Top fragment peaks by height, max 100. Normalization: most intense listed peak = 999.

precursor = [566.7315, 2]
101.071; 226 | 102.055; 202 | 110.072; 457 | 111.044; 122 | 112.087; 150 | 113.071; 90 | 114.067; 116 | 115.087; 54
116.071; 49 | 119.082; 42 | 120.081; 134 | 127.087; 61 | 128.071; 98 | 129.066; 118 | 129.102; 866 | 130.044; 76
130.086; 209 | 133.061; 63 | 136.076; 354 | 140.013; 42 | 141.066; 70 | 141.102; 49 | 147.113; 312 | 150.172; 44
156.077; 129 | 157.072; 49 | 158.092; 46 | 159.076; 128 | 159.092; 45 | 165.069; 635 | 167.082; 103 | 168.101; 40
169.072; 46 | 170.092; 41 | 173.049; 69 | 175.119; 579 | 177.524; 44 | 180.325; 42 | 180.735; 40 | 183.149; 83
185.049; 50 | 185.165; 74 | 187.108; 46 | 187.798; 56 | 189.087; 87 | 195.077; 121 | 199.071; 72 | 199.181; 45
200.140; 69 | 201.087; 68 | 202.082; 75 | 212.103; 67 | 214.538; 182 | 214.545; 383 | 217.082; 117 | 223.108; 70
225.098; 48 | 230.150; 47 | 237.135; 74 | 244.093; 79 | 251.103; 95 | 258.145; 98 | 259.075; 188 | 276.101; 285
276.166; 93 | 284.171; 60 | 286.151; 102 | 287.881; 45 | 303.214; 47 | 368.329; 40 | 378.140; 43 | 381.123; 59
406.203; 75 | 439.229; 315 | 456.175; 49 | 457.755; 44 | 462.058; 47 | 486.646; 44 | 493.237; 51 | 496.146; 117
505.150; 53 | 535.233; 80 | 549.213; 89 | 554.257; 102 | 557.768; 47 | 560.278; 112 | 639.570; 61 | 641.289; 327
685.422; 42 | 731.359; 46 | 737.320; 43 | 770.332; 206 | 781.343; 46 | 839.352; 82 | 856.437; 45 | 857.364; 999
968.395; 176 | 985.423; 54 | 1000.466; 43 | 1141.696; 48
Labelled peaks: 175.119 (y1 +R), 276.166 (y2 +T), 439.229 (y3 +Y), 554.257 (y4 +D), 641.289 (y5 +S), 770.332 (y6 +E), 857.364 (y7 +S), 985.423 (y8 +Q), 276.101 (b2 +M[+15.9949]Q), 158.092 (y1-NH3), 839.352 (y7-H2O), 968.395 (y8-NH3), 212.103 (b2-CH4SO), 259.075 (b2-NH3), 101.071 (Imm-Q), 102.055 (Imm-E), 112.087 (Imm-R-NH3), 136.076 (Imm-Y)
Hits:
  M[+15.9949]QSESDYTR | secure
Modifications: oxidation on M1 | Error: -1.6 ppm | Cleavages seen: 8 of 8 | Neutral mass: 1131.448 Da

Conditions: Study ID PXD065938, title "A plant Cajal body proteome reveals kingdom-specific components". The sample was prepared from Nicotiana benthamiana. Recorded for this sample: material: leaf; extract: streptavidin-enriched biotinylated proteins; treatment: biotin labelling; method: Q Exactive HF, top7; pooled peak list. Enzyme used for proteolysis: trypsin. Note that fragments of known charge are reported as if singly charged.